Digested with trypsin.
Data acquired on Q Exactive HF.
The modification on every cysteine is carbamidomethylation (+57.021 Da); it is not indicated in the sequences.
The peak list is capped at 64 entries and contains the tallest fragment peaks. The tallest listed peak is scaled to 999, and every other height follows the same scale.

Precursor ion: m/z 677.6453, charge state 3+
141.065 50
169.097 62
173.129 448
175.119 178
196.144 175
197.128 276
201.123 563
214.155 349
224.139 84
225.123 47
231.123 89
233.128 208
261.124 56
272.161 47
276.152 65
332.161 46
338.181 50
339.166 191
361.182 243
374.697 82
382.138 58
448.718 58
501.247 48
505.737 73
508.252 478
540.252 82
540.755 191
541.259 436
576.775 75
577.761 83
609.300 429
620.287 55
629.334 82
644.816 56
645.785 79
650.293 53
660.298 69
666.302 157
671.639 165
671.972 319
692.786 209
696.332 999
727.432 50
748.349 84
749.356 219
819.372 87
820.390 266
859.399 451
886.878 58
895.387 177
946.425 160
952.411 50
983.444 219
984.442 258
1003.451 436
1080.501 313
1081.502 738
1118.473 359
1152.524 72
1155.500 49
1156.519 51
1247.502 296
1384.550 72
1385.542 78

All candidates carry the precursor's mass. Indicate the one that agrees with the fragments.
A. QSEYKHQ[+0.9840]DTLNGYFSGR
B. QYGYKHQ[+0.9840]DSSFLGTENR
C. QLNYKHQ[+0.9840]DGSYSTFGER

QLNYKHQ[+0.9840]DGSYSTFGER, choice C. How many b and y ions does each candidate match? 2 for A, 1 for B and 13 for C.

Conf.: 98%
What each peak is: 175.119 y1; 214.155 a2; 224.139 b2-18; 225.123 b2-17; 338.181 b3-18; 339.166 b3-17; 361.182 y3; 382.138 HQ[+0.9840]D internal; 448.718 b7-17(2+); 501.247 b4-18; 505.737 b8-18(2+); 508.252 y4; 577.761 b10-18(2+); 609.300 y5; 629.334 b5-18; 671.639 p-18(3+); 671.972 p-17(3+); 692.786 y12(2+); 696.332 y6; 859.399 y7; 886.878 y15-17(2+); 895.387 y15(2+); 946.425 y8; 1003.451 y9; 1118.473 y10; 1155.500 b10-17; 1247.502 y11; 1384.550 y12; 1385.542 y12 13C